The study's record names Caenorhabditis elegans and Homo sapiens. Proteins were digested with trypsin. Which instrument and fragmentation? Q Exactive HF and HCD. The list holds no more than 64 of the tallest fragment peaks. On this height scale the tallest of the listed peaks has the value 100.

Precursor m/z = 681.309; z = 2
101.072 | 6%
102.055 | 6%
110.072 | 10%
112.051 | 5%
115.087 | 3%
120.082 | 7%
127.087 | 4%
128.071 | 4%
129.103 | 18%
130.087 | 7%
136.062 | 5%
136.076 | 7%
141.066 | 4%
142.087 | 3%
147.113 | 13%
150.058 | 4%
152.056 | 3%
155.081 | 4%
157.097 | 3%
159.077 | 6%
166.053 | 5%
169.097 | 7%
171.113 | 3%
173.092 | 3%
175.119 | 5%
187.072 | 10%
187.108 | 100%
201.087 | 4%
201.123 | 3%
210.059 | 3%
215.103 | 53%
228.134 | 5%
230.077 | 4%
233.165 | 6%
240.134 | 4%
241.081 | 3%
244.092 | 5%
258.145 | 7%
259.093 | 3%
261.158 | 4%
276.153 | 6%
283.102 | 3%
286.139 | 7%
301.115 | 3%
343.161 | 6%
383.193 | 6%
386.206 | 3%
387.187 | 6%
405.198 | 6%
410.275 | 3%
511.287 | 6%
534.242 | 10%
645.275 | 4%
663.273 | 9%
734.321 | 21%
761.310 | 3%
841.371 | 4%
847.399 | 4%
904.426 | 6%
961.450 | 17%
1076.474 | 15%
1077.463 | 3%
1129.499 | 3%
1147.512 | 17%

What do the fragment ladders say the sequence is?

At charge 2+, a precursor m/z of 681.309 gives a neutral mass of 1360.603 Da.

y series, read from the C-terminus, beginning at water plus a proton (19.018):
y1 147.113: +128.095 = K
y2 276.153: +129.040 = E
y3 405.198: +129.045 = E
y4 534.242: +129.044 = E
y6 734.321: +200.079 = possibly A + E (order not shown)
y7 847.399: +113.078 = L/I
y8 904.426: +57.027 = G
y9 961.450: +57.024 = G
y10 1076.474: +115.024 = D
y11 1147.512: +71.038 = A
Subtracting the last y ion from MH+: 214.10 = possibly D + V (order not shown)

In the b series, reading runs from the N-terminus and begins at a proton (1.007):
b2 215.103: +214.096 = possibly D + V (order not shown)
b3 286.139: +71.036 = A

What the steps support is <214.096>ADGGL<200.079>EEEK; they leave the rest open. Any L could be I.

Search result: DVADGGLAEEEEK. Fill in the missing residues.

- DV: calculated 214.095, observed 214.096
- AE: calculated 200.080, observed 200.079
The peptide's calculated mass is 1360.599 Da.

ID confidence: 0.99
Annotation: 187.108 [a2] | 215.103 [b2] | 734.321 [y6] | 129.103 [y1-18] | 1147.512 [y11] | 961.450 [y9] | 1076.474 [y10] | 147.113 [y1] | 187.072 [internal AD] | 534.242 [y4] | 286.139 [b3] | 130.087 [y1-17] | 258.145 [a3] | 102.055 [immonium E] | 159.077 [internal AD-28] | 276.153 [y2] | 904.426 [y8] | 387.187 [y3-18] | 343.161 [internal VADG] | 405.198 [y3] | 228.134 [internal GGL] | 244.092 [internal ADG] | 201.087 [internal AE] | 847.399 [y7] | 230.077 [internal DGG] | 645.275 [y5-18] | 301.115 [internal ADGG] | 173.092 [internal AE-28] | 241.081 [internal EE-18] | 171.113 [internal VA] | 1129.499 [y11-18] | 259.093 [internal EE]